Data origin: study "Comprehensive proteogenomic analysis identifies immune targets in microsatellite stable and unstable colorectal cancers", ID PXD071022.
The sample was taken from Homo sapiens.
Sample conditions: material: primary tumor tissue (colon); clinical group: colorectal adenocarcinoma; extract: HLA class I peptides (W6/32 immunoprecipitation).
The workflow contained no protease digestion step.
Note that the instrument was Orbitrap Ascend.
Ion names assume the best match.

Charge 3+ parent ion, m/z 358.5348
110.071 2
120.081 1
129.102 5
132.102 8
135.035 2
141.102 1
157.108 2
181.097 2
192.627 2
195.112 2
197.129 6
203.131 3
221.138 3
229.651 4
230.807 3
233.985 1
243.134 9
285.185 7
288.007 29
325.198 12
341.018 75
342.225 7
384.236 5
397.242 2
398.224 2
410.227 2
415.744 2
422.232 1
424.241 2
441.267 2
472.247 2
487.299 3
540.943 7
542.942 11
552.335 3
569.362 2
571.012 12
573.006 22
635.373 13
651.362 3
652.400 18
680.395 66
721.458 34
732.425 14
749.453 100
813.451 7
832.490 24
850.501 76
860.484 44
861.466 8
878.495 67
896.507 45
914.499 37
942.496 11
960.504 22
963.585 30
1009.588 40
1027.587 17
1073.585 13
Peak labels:
* 132.102 = y1 +L
* 192.627 = b3++ +RAR
* 441.267 = b4 +G
* 221.138 = b4++
* 569.362 = b5 +K
* 285.185 = b5++
* 813.451 = b7 +PM[+15.9949]
* 942.496 = b8 +E
* 243.134 = y2-H2O
* 424.241 = b4-NH3
* 552.335 = b5-NH3
* 325.198 = b6-NH3++
* 749.453 = b7-CH4SO
* 398.224 = b7-H2O++
* 878.495 = b8-CH4SO
* 914.499 = a8
* 1073.585 = parent
Ranked matches:
* RARGKPM[+15.9949]EL - 0.90
Modifications: oxidation on M7
Molecular formula: C44H80N16O13S
Mass error: +1.3 ppm
Share of listed intensity explained: 30%
Bonds covered: 5 of 8
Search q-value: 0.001
Protein: AH receptor-interacting protein (AIP, O00170)
Position in protein: 54-62
Residues the ladder does not order: R1-R3, P6-M7